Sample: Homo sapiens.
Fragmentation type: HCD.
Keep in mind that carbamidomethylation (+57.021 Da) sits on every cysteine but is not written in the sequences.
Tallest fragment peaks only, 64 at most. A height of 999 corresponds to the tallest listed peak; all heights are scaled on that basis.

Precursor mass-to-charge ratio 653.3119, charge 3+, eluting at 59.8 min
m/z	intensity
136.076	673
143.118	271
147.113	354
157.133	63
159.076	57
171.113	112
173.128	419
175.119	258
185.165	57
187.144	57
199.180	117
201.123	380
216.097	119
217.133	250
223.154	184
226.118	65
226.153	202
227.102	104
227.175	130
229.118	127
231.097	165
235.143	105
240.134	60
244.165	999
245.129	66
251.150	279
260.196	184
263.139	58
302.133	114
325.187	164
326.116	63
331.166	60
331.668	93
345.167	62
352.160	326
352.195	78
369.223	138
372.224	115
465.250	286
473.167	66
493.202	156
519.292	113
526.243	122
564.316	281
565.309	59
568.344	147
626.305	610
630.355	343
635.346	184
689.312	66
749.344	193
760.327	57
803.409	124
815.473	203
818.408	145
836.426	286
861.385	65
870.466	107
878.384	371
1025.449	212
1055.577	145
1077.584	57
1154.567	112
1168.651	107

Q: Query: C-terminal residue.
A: K (lysine).

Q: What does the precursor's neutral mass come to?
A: (m/z − 1.00728) × 3 = 1956.914 Da.

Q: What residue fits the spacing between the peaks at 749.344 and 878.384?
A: gap=129.040; residue=glutamate (E); residue mass=129.043

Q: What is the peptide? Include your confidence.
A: VDHLVASNPFEDDFGAPK 99%

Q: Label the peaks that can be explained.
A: y1 147.113, internal GAP 226.118, y2-18 226.153, y2 244.165, b3 352.160, y4 372.224, b4 465.250, y5 519.292, b5 564.316, b6 635.346, y7 749.344, b8-18 818.408, b8 836.426, y8 878.384, y9 1025.449

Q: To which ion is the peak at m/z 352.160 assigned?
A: m/z 352.160 is assigned as b3, that is, the first 3 residues (VDH), charge 1+.

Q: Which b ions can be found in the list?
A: b3, b4, b5, b6 and b8.

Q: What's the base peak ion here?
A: m/z: 244.165 | Ion: y2 | Description: the last 2 residues (PK), charge 1+

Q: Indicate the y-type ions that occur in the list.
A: y1, y2, y4, y5, y7, y8 and y9.